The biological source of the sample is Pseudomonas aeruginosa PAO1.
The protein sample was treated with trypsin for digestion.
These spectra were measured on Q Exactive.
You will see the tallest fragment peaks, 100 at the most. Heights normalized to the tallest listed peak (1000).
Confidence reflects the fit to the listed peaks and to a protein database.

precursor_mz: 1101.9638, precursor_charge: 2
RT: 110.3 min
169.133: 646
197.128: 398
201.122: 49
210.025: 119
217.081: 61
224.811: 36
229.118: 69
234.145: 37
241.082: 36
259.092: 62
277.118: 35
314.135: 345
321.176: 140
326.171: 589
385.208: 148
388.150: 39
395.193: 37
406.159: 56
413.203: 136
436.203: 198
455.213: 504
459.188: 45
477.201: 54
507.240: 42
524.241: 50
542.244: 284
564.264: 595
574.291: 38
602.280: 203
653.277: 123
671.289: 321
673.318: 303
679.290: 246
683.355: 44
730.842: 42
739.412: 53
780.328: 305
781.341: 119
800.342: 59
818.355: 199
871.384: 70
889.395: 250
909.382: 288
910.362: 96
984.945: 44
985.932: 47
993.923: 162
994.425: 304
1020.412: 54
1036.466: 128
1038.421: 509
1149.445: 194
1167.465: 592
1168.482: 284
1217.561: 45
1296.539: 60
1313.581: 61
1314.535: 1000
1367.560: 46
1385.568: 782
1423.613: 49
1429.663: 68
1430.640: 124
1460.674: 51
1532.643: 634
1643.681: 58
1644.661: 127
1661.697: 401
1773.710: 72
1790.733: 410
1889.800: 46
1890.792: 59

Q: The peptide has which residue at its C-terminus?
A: K (lysine).

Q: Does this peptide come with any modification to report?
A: Nope.

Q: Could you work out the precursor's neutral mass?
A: Evaluating 2 × (m/z − 1.00728) gives 2201.913 Da.

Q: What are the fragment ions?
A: y2 at 234.145, y3 at 321.176, y4 at 436.203, y5 at 507.240, y6 at 564.264, y7 at 679.290, y8 at 780.328, y9 at 909.382, y10 at 1038.421, y11 at 1167.465, y12 at 1314.535, y13 at 1385.568, y14 at 1532.643, y15 at 1661.697, y16 at 1790.733, y17 at 1889.800, y18²⁺ at 993.923, b2 at 217.081, b3 at 314.135, b4 at 413.203, b5 at 542.244, b6 at 671.289, b7 at 818.355, b8 at 889.395, b9 at 1036.466, b12 at 1423.613, y10-H2O at 1020.412, y11-H2O at 1149.445, y12-H2O at 1296.539, y13-H2O at 1367.560, y15-H2O at 1643.681, y15-NH3 at 1644.661, y16-NH3 at 1773.710, b4-H2O at 395.193, b5-H2O at 524.241, b6-H2O at 653.277, b7-H2O at 800.342, b8-H2O at 871.384, a4 at 385.208, internal PV-CO at 169.133, internal PV at 197.128, internal VE-CO at 201.122, internal VE at 229.118, internal EE-H2O at 241.082, internal EE at 259.092, internal EF at 277.118, internal PVE at 326.171, internal EEF-H2O at 388.150, internal EEF at 406.159, internal PVEE at 455.213, internal EEFA at 477.201, internal PVEEF at 602.280, internal PVEEFA at 673.318, y18²⁺ iso1 at 994.425, y17 iso1 at 1890.792

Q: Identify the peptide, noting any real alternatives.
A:
1. TDPVEEFAFEEETDGADSSK: 0.99